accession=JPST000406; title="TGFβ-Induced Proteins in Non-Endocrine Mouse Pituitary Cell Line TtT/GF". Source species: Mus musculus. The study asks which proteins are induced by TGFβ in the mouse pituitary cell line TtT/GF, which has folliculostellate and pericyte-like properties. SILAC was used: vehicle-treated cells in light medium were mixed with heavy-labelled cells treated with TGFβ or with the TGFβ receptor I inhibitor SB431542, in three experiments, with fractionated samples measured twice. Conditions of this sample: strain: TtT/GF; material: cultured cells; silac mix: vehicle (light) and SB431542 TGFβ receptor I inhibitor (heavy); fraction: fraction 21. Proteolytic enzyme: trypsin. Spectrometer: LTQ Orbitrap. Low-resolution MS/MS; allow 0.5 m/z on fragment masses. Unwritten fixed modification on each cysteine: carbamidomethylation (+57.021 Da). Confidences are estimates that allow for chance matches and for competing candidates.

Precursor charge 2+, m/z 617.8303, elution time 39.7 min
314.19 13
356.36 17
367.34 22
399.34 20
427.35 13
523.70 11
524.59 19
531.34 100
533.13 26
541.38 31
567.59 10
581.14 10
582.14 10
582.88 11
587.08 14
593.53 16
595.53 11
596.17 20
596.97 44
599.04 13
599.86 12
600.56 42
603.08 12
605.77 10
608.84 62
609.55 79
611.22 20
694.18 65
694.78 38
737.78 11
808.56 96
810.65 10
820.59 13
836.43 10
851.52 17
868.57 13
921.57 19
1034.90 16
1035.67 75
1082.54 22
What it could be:
#1 AQNLNPMVDVK[+6.0201] - very strong, 99%
Modified residues: a heavy SILAC label on K11; Monoisotopic mass: 1233.6483 Da; Error: -1.8 ppm; Matched intensity: 38%; Backbone bonds with an ion: 6 of 10; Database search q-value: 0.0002; Protein: SUMO-activating enzyme subunit 1 (Sae1, Q9R1T2)
Labelled peaks: [(314.19, "b3"), (367.34, "y3"), (399.34, "a4"), (427.35, "b4"), (541.38, "b5"), (608.84, "precursor-H2O^2+"), (808.56, "y7"), (851.52, "b8-NH3"), (868.57, "b8"), (921.57, "y8"), (1035.67, "y9"), (1082.54, "b10")]